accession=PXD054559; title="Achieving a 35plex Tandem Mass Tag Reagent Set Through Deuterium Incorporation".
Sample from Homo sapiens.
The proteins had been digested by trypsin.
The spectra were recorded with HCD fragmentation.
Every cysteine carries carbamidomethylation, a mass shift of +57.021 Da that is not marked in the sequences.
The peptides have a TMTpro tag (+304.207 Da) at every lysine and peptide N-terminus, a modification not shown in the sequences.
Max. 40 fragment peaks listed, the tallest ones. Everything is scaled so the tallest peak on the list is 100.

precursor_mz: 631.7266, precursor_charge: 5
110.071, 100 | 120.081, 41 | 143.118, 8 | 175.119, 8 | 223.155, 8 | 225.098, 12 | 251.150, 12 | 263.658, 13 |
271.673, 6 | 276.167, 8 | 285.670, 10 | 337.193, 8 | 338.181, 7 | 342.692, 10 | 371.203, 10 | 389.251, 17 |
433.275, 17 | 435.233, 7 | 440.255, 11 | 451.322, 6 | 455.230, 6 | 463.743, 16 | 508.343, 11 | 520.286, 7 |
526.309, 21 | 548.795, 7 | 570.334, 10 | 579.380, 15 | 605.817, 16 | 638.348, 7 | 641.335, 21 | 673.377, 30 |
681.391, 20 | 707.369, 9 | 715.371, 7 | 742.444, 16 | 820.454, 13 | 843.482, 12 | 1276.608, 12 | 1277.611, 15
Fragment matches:
175.119 y1
276.167 y2
389.251 y3
526.309 y4
263.658 y4++
673.377 y5
337.193 y5++
843.482 y7
1276.608 y11
433.275 b2
570.334 b3
285.670 b3++
342.692 b4++
371.203 b5++
435.233 b6++
463.743 b7++
520.286 b8++
548.795 b9++
605.817 b10++
641.335 b11++
455.230 b7-NH3++
223.155 int(HI-CO)
225.098 int(SH)
251.150 int(HI)
338.181 int(LSH)
110.071 Imm-H
120.081 Imm-F
1277.611 y11 iso1
Call: GAHNGQGLGNAFLSHISACDGIFHLTR (0.99)
PTMs: only the fixed ones
Molecular formula: C131[13C]7H213N41[15N]2O40S
Monoisotopic mass: 3153.5851 Da
Error: +3.6 ppm
Backbone bonds with an ion: 17 of 26
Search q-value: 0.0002
Source protein: Obg-like ATPase 1 (OLA1, Q9NTK5)
Residues: 99-125
Observed mass: 3153.597 Da
Order not fixed by the main ion series: G1-A2, F12-I16, S17-D20, G21-I22